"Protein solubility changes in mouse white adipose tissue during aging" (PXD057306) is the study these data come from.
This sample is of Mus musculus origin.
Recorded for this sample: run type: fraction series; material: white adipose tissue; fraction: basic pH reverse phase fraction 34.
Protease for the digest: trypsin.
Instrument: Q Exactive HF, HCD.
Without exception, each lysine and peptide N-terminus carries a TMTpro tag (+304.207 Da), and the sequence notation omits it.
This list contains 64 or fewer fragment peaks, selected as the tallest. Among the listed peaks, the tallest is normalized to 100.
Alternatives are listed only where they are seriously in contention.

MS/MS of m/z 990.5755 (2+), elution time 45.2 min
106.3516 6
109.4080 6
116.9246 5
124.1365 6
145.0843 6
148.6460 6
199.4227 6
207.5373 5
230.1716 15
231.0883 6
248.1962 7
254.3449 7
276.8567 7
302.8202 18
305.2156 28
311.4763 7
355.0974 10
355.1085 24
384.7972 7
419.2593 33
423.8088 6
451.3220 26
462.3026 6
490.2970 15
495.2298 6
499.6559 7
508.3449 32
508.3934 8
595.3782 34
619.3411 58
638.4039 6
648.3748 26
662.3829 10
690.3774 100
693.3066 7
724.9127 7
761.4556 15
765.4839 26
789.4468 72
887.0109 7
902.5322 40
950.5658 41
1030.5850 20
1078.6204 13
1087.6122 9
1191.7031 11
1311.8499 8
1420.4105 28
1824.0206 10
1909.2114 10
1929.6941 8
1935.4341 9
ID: NAEAVLQGQGLSGK, confident
Modifications: only the fixed ones | Formula: C73[13C]14H148N20[15N]4O27 | Calculated monoisotopic mass: 1979.1297 Da | Mass error: +3.4 ppm | Explained intensity: 66% | Bonds covered: 12 of 13 | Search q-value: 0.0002 | Organism: Mus musculus | Residues the ladder does not order: G10-L11
Assigned peaks: cleaved tag 305.2156, b1 419.2593, y1 451.3220, a2 462.3026, b2 490.2970, y2 508.3449, y3 595.3782, b3 619.3411, a4 662.3829, b4 690.3774, a5 761.4556, y5 765.4839, b5 789.4468, b6 902.5322, y7 950.5658, b7 1030.5850, y8 1078.6204, b8 1087.6122, y9 1191.7031